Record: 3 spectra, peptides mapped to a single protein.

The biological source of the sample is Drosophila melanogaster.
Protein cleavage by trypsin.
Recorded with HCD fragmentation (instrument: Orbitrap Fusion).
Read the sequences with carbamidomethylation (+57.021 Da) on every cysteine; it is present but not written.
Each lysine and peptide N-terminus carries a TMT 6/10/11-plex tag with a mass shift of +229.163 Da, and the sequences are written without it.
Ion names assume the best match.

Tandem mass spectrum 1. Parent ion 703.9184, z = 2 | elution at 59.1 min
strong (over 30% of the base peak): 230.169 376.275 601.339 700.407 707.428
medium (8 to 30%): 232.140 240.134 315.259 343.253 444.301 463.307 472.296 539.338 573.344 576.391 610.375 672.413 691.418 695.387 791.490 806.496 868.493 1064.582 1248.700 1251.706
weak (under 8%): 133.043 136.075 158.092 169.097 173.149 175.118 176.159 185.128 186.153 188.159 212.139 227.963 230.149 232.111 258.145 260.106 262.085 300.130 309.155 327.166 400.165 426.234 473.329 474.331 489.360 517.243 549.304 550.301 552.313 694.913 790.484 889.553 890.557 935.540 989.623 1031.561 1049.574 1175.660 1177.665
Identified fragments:
m/z 136.075: imm. Y
m/z 169.097: int. PA
m/z 230.169: tag ion
m/z 315.259: a1
m/z 343.253: b1
m/z 376.275: y1
m/z 444.301: a2
m/z 472.296: b2
m/z 539.338: y2
m/z 573.344: a3
m/z 601.339: b3
m/z 610.375: y3
m/z 672.413: a4
m/z 694.913: precursor-H2O 2+
m/z 700.407: b4
m/z 707.428: y4
m/z 806.496: y5
m/z 868.493: b6
m/z 935.540: y6
m/z 1031.561: b7
m/z 1064.582: y7
Candidate: LEEVPAYK (99%)

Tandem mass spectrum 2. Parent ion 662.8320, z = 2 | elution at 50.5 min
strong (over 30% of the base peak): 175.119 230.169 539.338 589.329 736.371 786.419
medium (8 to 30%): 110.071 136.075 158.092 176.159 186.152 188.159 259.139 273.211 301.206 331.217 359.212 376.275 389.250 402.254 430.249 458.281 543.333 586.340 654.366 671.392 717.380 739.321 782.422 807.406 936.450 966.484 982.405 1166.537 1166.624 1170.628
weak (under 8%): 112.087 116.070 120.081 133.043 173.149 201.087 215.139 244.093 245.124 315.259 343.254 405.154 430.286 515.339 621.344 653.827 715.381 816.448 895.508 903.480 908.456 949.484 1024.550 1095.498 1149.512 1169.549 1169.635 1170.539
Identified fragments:
m/z 112.087: imm. R-NH3
m/z 133.043: imm. C(cam)
m/z 158.092: y1-NH3
m/z 175.119: y1
m/z 230.169: tag ion
m/z 244.093: int. GAD
m/z 245.124: y2-NH3
m/z 315.259: a1
m/z 343.254: b1
m/z 405.154: y3-NH3
m/z 586.340: b4
m/z 653.827: precursor-H2O 2+
m/z 717.380: b5
m/z 739.321: y6
m/z 816.448: b6
m/z 903.480: b7
m/z 982.405: y9
Candidate: LGADMVSCSR (99%)

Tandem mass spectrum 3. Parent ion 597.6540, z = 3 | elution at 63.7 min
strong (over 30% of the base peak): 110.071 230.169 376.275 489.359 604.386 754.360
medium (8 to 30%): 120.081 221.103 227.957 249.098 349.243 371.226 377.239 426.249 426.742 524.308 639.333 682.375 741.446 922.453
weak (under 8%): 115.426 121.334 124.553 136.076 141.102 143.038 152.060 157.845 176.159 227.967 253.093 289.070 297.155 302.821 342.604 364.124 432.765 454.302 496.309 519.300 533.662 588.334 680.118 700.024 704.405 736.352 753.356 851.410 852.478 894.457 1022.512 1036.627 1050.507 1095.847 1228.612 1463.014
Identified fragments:
m/z 110.071: imm. H
m/z 120.081: imm. F
m/z 230.169: tag ion
m/z 253.093: int. HD
m/z 297.155: int. PAQ
m/z 349.243: a1
m/z 371.226: y4 2+
m/z 376.275: y1
m/z 377.239: b1
m/z 426.249: y5-H2O 2+
m/z 426.742: y5-NH3 2+
m/z 489.359: y2
m/z 496.309: a2
m/z 519.300: y7 2+
m/z 524.308: b2
m/z 604.386: y3
m/z 639.333: b3
m/z 736.352: b4-H2O
m/z 741.446: y4
m/z 754.360: b4
m/z 851.410: b5
m/z 852.478: y5-NH3
m/z 894.457: a6
m/z 922.453: b6
m/z 1022.512: a7
m/z 1050.507: b7
Candidate: FFDDPAQHDLK (99%)

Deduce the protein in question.
GH11341p (Rpn5, Q9V3Z4).

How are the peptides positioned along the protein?
LGADMVSCSR (56-65), FFDDPAQHDLK (213-223), LEEVPAYK (343-350).

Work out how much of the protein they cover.
Coverage 6% (29/502 residues).